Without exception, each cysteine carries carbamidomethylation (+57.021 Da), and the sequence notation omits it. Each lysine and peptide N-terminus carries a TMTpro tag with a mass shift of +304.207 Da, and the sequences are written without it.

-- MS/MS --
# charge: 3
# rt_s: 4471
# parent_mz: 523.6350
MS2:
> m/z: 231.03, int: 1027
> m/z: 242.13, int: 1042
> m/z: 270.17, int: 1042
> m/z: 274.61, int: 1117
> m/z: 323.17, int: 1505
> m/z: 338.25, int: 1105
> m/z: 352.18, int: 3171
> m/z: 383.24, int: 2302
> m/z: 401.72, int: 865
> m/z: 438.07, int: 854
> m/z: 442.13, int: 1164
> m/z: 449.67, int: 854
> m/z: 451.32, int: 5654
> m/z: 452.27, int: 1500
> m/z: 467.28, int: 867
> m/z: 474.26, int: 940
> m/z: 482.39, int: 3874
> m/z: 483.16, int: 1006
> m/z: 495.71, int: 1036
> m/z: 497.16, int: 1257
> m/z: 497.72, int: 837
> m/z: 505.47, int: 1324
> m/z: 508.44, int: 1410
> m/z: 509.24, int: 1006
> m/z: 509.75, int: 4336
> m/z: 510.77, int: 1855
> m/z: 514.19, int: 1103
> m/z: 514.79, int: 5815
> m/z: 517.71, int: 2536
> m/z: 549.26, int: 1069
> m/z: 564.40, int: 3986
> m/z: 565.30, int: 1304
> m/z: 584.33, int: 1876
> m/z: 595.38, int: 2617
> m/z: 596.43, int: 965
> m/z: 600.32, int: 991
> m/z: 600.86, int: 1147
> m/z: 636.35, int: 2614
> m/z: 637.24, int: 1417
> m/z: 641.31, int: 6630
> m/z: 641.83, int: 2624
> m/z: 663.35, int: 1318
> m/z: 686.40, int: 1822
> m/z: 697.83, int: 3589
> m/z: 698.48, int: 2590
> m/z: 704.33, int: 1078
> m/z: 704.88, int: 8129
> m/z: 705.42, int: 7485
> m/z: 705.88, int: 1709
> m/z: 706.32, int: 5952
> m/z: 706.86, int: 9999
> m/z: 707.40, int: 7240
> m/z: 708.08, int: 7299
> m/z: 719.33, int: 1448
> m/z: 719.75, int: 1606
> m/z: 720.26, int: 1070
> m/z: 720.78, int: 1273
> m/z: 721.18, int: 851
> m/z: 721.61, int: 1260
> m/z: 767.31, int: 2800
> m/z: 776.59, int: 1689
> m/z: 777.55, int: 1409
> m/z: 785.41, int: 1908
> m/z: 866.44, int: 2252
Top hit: RLEVMSFNLR [0.99]
Formula: C63[13C]7H118N18[15N]2O18S; Precursor error: +0.2 ppm; Matched intensity: 19%; From protein: Endonuclease/exonuclease/phosphatase domain-containing protein (KY5_0895, A0A291Q320); Location: 23-32
Annotated peaks:
270.17	y2-H2O
352.18	b3^2
401.72	b4^2
467.28	b5^2
549.26	y4
584.33	b7^2
636.35	y5
637.24	y5 13C
641.31	b8^2
686.40	b3-NH3
697.83	b9^2
767.31	y6
866.44	y7

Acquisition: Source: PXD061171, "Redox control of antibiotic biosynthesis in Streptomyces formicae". The biological source of the sample is Streptomyces formicae. Sample conditions: material: whole-cell biomass; medium: SFM agar; time: 5 days growth. Peptides were generated by digestion with trypsin. MS/MS on Orbitrap Eclipse, fragmentation by CID. The fragment scans are low resolution (about ±0.5 m/z).